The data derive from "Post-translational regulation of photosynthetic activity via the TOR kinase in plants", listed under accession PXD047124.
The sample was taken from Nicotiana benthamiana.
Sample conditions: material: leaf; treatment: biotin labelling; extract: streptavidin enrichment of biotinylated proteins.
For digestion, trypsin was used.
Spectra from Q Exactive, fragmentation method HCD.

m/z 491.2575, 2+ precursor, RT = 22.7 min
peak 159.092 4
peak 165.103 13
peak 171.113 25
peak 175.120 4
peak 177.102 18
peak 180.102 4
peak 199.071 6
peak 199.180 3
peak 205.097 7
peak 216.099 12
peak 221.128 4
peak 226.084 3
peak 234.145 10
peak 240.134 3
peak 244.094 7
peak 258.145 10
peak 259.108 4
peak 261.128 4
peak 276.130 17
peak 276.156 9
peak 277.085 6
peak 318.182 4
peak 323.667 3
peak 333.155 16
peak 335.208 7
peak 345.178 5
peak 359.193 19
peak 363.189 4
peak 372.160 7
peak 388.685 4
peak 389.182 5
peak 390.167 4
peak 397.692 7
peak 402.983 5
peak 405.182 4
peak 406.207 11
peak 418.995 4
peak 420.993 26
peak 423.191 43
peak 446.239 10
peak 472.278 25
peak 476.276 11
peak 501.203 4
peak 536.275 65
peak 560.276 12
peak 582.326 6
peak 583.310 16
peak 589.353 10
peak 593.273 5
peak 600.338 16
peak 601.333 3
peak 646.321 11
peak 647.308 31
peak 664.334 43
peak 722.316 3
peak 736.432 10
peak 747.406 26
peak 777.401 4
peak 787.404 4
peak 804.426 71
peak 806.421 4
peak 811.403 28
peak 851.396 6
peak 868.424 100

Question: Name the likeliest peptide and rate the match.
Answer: LGFQIM[Oxidation]EK (99%)

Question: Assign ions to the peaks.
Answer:
ion	m/z
b2	171.11
internal GF-CO	177.10
internal GF	205.10
y2-H2O	258.15
internal IM[Oxidation]	261.13
y2	276.16
internal M[Oxidation]E	277.09
b3	318.18
y5-H2O^2	323.67
internal GFQ	333.16
y3-CH4SO	359.19
internal IM[Oxidation]E-H2O	372.16
internal IM[Oxidation]E	390.17
y6-NH3^2	397.69
y3-H2O	405.18
y6^2	406.21
y3	423.19
b4	446.24
y4-CH4SO	472.28
y4	536.28
y5-CH4SO	600.34
y5-H2O	646.32
y5-NH3	647.31
y5	664.33
y6-CH4SO	747.41
y7-CH4SO	804.43
y6	811.40
y7-NH3	851.40
y7	868.42

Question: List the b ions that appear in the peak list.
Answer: b2, b3 and b4.

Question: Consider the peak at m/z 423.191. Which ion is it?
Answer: Peak m/z 423.191 -> y3: the last 3 residues (MEK), charge 1+.